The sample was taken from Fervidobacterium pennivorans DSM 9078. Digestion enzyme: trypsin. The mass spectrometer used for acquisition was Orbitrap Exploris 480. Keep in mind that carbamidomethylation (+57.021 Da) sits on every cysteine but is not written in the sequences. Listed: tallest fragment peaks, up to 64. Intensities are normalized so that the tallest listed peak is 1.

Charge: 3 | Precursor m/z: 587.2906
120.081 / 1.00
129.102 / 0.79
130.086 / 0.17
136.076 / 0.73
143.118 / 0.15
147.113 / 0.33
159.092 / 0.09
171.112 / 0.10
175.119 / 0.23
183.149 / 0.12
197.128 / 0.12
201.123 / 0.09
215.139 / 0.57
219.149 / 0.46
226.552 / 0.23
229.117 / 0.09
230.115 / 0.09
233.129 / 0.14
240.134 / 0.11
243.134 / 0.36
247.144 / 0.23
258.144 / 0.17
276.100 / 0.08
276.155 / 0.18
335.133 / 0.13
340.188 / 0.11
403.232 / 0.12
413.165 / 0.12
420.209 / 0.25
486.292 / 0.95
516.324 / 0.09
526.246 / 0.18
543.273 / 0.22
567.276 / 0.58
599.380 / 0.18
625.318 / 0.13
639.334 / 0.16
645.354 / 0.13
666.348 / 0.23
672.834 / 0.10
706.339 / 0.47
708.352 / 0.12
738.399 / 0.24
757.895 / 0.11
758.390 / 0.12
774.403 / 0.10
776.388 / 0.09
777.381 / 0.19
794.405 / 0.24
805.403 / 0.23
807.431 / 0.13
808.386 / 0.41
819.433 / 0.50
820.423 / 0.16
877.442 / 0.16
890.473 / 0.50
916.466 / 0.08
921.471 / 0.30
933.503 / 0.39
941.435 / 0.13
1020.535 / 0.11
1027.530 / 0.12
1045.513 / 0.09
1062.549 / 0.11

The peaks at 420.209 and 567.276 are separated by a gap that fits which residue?
A gap of 147.067 fits phenylalanine (F), residue mass 147.068.

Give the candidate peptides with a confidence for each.
1. KEAVDYLM(ox)QVFGSEK	0.99

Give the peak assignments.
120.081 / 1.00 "F immonium"
129.102 / 0.79 "y(1)-H2O"
130.086 / 0.17 "y(1)-NH3"
136.076 / 0.73 "Y immonium"
143.118 / 0.15 "unassigned"
147.113 / 0.33 "y(1)"
159.092 / 0.09 "unassigned"
171.112 / 0.10 "unassigned"
175.119 / 0.23 "unassigned"
183.149 / 0.12 "unassigned"
197.128 / 0.12 "unassigned"
201.123 / 0.09 "unassigned"
215.139 / 0.57 "unassigned"
219.149 / 0.46 "unassigned"
226.552 / 0.23 "unassigned"
229.117 / 0.09 "unassigned"
230.115 / 0.09 "unassigned"
233.129 / 0.14 "unassigned"
240.134 / 0.11 "b(2)-H2O"
243.134 / 0.36 "unassigned"
247.144 / 0.23 "unassigned"
258.144 / 0.17 "b(2)"
276.100 / 0.08 "unassigned"
276.155 / 0.18 "y(2)"
335.133 / 0.13 "unassigned"
340.188 / 0.11 "unassigned"
403.232 / 0.12 "unassigned"
413.165 / 0.12 "unassigned"
420.209 / 0.25 "y(4)"
486.292 / 0.95 "unassigned"
516.324 / 0.09 "unassigned"
526.246 / 0.18 "b(5)-NH3"
543.273 / 0.22 "b(5)"
567.276 / 0.58 "y(5)"
599.380 / 0.18 "unassigned"
625.318 / 0.13 "unassigned"
639.334 / 0.16 "unassigned"
645.354 / 0.13 "unassigned"
666.348 / 0.23 "y(6)"
672.834 / 0.10 "unassigned"
706.339 / 0.47 "b(6)"
708.352 / 0.12 "unassigned"
738.399 / 0.24 "unassigned"
757.895 / 0.11 "unassigned"
758.390 / 0.12 "unassigned"
774.403 / 0.10 "unassigned"
776.388 / 0.09 "y(7)-H2O"
777.381 / 0.19 "y(7)-NH3"
794.405 / 0.24 "y(7)"
805.403 / 0.23 "unassigned"
807.431 / 0.13 "unassigned"
808.386 / 0.41 "unassigned"
819.433 / 0.50 "unassigned"
820.423 / 0.16 "unassigned"
877.442 / 0.16 "y(8)-CH4SO"
890.473 / 0.50 "unassigned"
916.466 / 0.08 "unassigned"
921.471 / 0.30 "unassigned"
933.503 / 0.39 "unassigned"
941.435 / 0.13 "y(8)"
1020.535 / 0.11 "unassigned"
1027.530 / 0.12 "unassigned"
1045.513 / 0.09 "unassigned"
1062.549 / 0.11 "unassigned"

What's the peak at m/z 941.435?
mz=941.435; ion=y(8); description=the last 8 residues (MQVFGSEK), charge 1+

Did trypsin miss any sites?
1 missed, following K1.

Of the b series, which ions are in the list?
b2, b5 and b6.